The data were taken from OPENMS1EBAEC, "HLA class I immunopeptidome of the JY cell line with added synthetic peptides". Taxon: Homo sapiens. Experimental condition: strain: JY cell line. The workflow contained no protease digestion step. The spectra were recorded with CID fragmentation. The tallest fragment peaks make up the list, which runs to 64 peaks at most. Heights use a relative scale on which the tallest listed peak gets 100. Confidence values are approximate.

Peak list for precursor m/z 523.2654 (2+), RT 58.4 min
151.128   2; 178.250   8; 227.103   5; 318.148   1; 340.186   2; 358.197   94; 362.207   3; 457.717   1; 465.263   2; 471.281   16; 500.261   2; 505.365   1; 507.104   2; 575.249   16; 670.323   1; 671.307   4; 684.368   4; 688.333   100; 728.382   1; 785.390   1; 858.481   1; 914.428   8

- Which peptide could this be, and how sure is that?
  AVM[Oxidation]EQIPEI (99%)

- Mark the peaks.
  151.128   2 unassigned; 178.250   8 unassigned; 227.103   5 PE internal; 318.148   1 b3; 340.186   2 y3-H2O; 358.197   94 y3; 362.207   3 unassigned; 457.717   1 unassigned; 465.263   2 unassigned; 471.281   16 y4; 500.261   2 unassigned; 505.365   1 unassigned; 507.104   2 unassigned; 575.249   16 b5; 670.323   1 b6-H2O; 671.307   4 b6-NH3; 684.368   4 unassigned; 688.333   100 b6; 728.382   1 y6; 785.390   1 b7; 858.481   1 unassigned; 914.428   8 b8

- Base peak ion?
  At m/z 688.333 the ion is b6, which denotes the first 6 residues (AVMEQI), charge 1+.

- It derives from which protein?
  Exportin-5 (XPO5, Q9HAV4), residues 1113 to 1121.

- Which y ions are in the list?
  y3, y4 and y6.